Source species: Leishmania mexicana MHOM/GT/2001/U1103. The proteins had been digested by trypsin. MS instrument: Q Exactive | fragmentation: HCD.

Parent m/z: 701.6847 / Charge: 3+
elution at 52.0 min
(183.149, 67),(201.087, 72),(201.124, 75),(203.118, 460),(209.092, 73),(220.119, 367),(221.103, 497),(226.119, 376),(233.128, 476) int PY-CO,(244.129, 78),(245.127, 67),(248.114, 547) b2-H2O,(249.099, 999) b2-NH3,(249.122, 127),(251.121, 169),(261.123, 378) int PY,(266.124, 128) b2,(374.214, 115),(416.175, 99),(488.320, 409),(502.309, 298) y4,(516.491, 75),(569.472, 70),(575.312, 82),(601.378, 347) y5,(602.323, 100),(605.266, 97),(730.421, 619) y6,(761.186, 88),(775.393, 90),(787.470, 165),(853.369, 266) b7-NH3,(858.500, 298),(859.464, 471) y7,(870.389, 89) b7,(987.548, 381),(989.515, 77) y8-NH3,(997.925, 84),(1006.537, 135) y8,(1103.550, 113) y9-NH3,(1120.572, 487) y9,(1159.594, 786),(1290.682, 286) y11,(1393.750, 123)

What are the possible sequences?
QHPYWTGINFEEVAQRK
Certainty: near certain, 99%
Probable co-eluting peptide: DKGDEAALDSLLR [z=2] - b2 244.129, b4 416.175, y4 488.320, y7 787.470, y8 858.500, y9 987.548, y11 1159.594